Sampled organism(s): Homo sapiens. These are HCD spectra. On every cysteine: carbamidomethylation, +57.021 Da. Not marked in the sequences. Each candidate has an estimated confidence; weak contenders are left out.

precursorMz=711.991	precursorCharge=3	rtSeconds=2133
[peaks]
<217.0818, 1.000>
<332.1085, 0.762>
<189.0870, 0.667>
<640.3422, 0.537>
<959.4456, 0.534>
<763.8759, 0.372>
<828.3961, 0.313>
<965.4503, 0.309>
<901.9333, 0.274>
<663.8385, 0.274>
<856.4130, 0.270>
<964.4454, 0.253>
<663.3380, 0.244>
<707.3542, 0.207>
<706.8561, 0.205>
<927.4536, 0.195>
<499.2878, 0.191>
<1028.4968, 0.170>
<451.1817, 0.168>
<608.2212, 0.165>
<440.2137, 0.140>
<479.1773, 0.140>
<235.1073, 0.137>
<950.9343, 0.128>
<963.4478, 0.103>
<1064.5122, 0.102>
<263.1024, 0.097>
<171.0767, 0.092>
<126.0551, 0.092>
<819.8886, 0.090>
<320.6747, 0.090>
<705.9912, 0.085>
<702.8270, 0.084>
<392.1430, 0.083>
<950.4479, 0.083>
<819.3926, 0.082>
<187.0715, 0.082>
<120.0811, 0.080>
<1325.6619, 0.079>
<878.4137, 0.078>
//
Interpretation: SEDFENSPSLTASEPTAHSK 99%
PTMs: none | Molecular formula: C89H136N24O37 | Monoisotopic mass: 2132.9498 Da | Explained intensity: 83% | Bond coverage: 10 of 19 | From protein: Uncharacterized protein C19orf44 (C19orf44, Q9H6X5) | Location: 469-488 | Taxon: Homo sapiens | Order taken from the database: S1-E2, P8-L10, S13-E14, P15-K20
Matched peaks: 217.0818 [b2]; 332.1085 [b3]; 189.0870 [a2]; 640.3422 [y6]; 959.4456 [y18^2]; 763.8759 [y15^2]; 828.3961 [y16^2]; 901.9333 [y17^2]; 663.8385 [y13^2 iso1]; 856.4130 [y8]; 663.3380 [y13^2]; 707.3542 [y14^2 iso1]; 706.8561 [y14^2]; 927.4536 [y9]; 1028.4968 [y10]; 451.1817 [a4]; 608.2212 [b5]; 479.1773 [b4]; 235.1073 [int(DF-28)]; 950.9343 [y18-17^2]; 263.1024 [int(DF)]; 819.8886 [y16-17^2]; 320.6747 [y6^2]; 705.9912 [parent-18^3]; 392.1430 [int(EDF)]; 950.4479 [y18-18^2]; 819.3926 [y16-18^2]; 120.0811 [immonium F]; 1325.6619 [y13]